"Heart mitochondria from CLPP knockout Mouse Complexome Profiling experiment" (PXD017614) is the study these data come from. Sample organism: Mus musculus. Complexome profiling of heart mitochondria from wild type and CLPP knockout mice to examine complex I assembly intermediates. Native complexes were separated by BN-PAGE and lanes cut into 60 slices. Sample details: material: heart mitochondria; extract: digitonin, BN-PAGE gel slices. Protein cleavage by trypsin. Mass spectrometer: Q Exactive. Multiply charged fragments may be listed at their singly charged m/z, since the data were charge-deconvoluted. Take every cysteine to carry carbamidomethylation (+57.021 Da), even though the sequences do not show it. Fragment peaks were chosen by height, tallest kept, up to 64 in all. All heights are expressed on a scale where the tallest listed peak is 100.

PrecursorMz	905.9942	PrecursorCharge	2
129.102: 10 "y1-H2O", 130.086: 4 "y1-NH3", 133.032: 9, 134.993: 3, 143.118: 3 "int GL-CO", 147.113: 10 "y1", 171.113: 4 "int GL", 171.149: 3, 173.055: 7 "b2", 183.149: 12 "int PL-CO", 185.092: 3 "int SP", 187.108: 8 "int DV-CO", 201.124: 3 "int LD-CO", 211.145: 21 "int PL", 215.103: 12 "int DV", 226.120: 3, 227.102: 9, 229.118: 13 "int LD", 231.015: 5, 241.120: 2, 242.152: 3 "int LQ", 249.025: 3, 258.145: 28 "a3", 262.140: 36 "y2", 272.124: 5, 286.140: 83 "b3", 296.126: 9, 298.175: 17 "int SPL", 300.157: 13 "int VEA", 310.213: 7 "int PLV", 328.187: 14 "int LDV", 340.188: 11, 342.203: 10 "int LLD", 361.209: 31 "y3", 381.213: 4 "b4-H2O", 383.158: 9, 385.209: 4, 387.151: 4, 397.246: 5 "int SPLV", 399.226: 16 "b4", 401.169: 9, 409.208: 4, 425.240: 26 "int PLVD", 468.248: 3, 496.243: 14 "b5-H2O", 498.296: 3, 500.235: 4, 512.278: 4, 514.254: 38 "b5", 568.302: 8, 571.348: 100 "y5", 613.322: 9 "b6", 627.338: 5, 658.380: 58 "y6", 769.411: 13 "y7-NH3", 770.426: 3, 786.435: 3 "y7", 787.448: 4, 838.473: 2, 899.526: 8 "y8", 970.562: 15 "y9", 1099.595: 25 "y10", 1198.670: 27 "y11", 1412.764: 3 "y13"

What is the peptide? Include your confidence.
DGLLDVVEALQSPLVDK
ID confidence: firm

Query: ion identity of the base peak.
The annotation at m/z 571.348 is y5, which stands for the last 5 residues (PLVDK), charge 1+.

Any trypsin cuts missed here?
None present.